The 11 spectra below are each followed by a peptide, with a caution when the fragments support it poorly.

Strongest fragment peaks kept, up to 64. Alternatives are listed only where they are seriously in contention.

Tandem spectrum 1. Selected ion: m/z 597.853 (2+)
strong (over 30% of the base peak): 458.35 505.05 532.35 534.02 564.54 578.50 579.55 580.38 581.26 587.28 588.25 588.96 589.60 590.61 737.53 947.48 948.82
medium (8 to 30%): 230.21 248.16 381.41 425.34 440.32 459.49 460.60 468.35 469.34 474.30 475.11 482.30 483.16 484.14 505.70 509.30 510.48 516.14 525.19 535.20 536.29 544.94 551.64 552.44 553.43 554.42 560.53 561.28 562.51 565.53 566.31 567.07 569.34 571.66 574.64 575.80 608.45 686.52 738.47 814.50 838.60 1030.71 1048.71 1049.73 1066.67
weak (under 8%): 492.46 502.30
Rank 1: no reliable match

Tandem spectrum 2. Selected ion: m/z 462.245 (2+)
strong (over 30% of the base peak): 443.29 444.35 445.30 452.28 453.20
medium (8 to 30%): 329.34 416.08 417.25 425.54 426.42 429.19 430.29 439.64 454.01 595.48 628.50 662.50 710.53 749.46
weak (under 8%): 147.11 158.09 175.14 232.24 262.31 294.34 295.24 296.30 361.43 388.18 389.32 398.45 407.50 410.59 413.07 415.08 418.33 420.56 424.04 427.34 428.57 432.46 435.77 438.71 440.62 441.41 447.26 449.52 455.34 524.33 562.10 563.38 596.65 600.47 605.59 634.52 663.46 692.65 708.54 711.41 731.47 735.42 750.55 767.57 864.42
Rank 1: (cam)-RDAYVSR (prob. 45%) or RD(cam)AYVSR (prob. 30%) or other (prob. 25%)
Assignments for the leading candidate: 262.31 y2+; 361.43 y3+; 524.33 y4+; 595.48 y5+; 710.53 y6+; 329.34 b2+; 563.38 b4+; 662.50 b5+; 749.46 b6+; 731.47 b6-H2O+; 634.52 a5+; 596.65 y5+ isotope; 663.46 b5+ isotope; 711.41 y6+ isotope; 750.55 b6+ isotope

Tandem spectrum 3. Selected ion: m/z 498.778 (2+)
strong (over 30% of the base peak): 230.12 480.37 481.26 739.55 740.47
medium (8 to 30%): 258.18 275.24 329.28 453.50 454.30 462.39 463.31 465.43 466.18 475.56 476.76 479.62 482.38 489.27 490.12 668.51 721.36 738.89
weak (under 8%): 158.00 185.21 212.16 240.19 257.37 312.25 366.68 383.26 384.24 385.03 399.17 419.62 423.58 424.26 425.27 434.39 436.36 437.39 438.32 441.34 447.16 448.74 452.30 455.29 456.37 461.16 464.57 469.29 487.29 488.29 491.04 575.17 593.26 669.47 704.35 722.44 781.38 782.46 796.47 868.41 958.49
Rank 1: (cam)-TVAYTEKK (prob. 70%) or other (prob. 30%)
Assignments: 275.24 y2+; 668.51 y5+; 739.55 y6+; 258.18 b2+; 329.28 b3+; 593.26 b5+; 257.37 y2-H2O+; 487.29 y4-H2O+; 721.36 y6-H2O+; 240.19 b2-H2O+; 704.35 b6-H2O+; 230.12 a2+; 669.47 y5+ isotope; 740.47 y6+ isotope

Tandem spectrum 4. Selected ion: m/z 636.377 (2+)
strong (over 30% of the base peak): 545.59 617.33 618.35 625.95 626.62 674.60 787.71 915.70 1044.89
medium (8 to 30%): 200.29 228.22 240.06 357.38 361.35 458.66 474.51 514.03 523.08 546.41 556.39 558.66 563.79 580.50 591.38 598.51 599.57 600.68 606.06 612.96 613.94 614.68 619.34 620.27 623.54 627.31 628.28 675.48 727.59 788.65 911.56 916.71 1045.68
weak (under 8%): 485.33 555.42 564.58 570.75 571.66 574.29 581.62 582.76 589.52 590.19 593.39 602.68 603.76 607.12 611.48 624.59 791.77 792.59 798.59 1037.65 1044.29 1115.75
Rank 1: (cam)-VAEKLEALSVR (prob. 80%) or other (prob. 20%)
Assignments: 361.35 y3+; 474.51 y4+; 545.59 y5+; 674.60 y6+; 787.71 y7+; 915.70 y8+; 458.66 y8++; 1044.89 y9+; 523.08 y9++; 1115.75 y10+; 558.66 y10++; 228.22 b2+; 357.38 b3+; 485.33 b4+; 598.51 b5+; 727.59 b6+; 798.59 b7+; 911.56 b8+; 580.50 b5-H2O+; 200.29 a2+; 546.41 y5+ isotope; 599.57 b5+ isotope; 675.48 y6+ isotope; 788.65 y7+ isotope; 916.71 y8+ isotope

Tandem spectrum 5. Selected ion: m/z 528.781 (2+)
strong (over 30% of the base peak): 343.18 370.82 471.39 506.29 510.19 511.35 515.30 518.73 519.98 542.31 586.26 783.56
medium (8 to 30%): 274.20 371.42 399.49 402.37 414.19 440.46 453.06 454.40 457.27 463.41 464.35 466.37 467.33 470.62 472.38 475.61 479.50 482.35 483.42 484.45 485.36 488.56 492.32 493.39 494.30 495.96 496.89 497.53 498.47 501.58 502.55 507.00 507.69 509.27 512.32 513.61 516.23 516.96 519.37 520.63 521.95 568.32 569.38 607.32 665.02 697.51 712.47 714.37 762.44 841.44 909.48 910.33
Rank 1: SE(cam)AGLAGAPAR (prob. 45%) or (cam)-SEAGLAGAPAR (prob. 25%) or other (prob. 30%)
Assignments for the leading candidate: 343.18 y3+; 414.19 y4+; 471.39 y5+; 542.31 y6+; 712.47 y8+; 783.56 y9+; 274.20 b2+; 402.37 b4+; 515.30 b5+; 586.26 b6+; 714.37 b8+; 568.32 b6-H2O+; 472.38 y5+ isotope; 516.23 b5+ isotope

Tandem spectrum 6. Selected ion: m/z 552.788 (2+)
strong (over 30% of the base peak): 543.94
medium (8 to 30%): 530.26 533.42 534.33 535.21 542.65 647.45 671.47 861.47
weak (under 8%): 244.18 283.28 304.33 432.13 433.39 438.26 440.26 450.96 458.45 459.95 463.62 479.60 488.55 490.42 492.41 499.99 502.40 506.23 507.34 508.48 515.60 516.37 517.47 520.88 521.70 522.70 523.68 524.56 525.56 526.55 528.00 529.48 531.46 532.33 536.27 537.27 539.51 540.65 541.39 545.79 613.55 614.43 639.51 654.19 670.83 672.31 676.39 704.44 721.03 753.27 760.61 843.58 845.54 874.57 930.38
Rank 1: (cam)-ADTLTLEER (prob. 65%) or AD(cam)TLTLEER (prob. 5%) or other (prob. 30%)
Assignments for the leading candidate: 304.33 y2+; 433.39 y3+; 647.45 y5+; 760.61 y6+; 861.47 y7+; 244.18 b2+; 458.45 b4+; 843.58 y7-H2O+; 440.26 b4-H2O+; 541.39 b5-H2O+; 543.94 prec-H2O++

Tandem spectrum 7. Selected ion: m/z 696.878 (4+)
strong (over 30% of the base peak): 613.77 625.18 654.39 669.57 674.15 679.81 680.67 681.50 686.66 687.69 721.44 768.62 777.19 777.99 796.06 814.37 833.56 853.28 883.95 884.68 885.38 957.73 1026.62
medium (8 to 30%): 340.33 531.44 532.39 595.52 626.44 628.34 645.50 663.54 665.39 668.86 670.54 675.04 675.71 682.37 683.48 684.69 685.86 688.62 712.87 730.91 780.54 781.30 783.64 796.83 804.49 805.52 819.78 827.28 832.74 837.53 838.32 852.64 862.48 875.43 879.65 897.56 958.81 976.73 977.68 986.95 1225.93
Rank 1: ATVQGAQH(cam)VFQHVVPQEGKPVTNQK (prob. 30%) or ATVQGAQHVFQH(cam)VVPQEGKPVTNQK (prob. 20%) or (cam)-ATVQGAQHVFQHVVPQEGKPVTNQK (prob. 10%) or other (prob. 40%)
Assignments for the leading candidate: 686.66 y6+; 814.37 y7+; 712.87 y13++; 781.30 y14++; 777.19 y20+++; 796.06 y21+++; 681.50 b12++; 730.91 b13++; 780.54 b14++; 957.73 b17++; 628.34 a7+; 687.69 y6+ isotope

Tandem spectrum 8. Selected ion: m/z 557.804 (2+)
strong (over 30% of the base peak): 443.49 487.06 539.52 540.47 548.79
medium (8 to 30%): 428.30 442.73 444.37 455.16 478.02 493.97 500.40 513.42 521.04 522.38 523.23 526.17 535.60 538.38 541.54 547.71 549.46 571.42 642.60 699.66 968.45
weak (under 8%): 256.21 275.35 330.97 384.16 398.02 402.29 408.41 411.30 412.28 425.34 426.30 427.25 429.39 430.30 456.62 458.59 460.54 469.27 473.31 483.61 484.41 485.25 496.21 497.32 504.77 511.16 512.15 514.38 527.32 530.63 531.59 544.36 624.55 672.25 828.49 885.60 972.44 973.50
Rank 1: not identified

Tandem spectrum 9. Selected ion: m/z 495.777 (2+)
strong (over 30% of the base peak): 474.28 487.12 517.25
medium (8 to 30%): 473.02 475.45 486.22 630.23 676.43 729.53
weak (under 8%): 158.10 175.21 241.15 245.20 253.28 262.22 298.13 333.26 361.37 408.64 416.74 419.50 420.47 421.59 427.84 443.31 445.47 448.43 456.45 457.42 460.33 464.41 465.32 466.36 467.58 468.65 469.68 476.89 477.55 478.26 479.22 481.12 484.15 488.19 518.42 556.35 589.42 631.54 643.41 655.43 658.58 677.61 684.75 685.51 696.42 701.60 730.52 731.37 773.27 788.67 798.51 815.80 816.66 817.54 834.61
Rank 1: (cam)-TRSDIVSR (prob. 70%) or other (prob. 30%)
Assignments: 175.21 y1+; 262.22 y2+; 361.37 y3+; 474.28 y4+; 589.42 y5+; 676.43 y6+; 517.25 b4+; 630.23 b5+; 729.53 b6+; 816.66 b7+; 245.20 y2-NH3+; 456.45 y4-H2O+; 798.51 b7-H2O+; 487.12 prec-H2O++; 475.45 y4+ isotope; 518.42 b4+ isotope; 677.61 y6+ isotope; 730.52 b6+ isotope; 817.54 b7+ isotope

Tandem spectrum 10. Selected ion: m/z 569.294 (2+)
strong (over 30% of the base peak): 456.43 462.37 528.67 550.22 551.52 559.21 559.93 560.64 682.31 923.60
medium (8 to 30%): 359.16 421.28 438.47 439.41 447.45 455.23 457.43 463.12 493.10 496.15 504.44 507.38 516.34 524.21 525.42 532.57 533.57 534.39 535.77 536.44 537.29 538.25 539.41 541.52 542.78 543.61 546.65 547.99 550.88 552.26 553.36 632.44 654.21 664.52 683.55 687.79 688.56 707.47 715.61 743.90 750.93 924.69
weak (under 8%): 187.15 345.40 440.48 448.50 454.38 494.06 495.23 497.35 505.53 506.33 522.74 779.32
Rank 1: TISEGH(cam)PSPR (prob. 35%) or other (prob. 65%)
Assignments: 359.16 y3+; 456.43 y4+; 707.47 y6+; 923.60 y8+; 462.37 y8++; 682.31 b6+; 779.32 b7+; 632.44 y5-H2O+; 345.40 y6-H2O++; 664.52 b6-H2O+; 187.15 a2+; 560.64 prec-H2O++; 457.43 y4+ isotope; 924.69 y8+ isotope

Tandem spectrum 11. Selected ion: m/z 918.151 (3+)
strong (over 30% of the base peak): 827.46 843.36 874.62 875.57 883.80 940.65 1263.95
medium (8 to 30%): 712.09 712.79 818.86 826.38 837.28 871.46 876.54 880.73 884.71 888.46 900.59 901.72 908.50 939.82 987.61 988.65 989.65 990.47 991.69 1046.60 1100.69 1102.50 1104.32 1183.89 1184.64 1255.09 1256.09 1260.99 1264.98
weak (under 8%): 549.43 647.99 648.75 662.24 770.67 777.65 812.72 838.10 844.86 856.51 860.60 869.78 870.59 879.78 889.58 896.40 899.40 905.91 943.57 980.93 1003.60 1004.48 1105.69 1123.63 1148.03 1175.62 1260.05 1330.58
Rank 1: LIC(cam)C(cam)DILDVLDKH(cam)LIPAANTGESK (prob. 85%) or other (prob. 15%)
Modified residues: carbamidomethylation on C3, carbamidomethylation on C4 and carbamidomethylation on H13
Chemical formula: C118H198N32O39S2
Monoisotopic mass: 2751.3935 Da
Assignments: 874.62 y9+; 987.61 y10+; 1100.69 y11+; 647.99 y12++; 712.09 y13++; 826.38 y15++; 1183.89 y21++; 1263.95 y22++; 880.73 y23+++; 662.24 b5+; 888.46 b7+; 1003.60 b8+; 1102.50 b9+; 1330.58 b11+; 883.80 b14++; 856.51 y9-H2O+; 889.58 b7+ isotope

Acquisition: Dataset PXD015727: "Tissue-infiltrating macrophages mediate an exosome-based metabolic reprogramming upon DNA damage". The sample material stems from Mus musculus. For digestion, trypsin was used. The instrument was LTQ Orbitrap. Fragment m/z values are accurate only to about 0.5.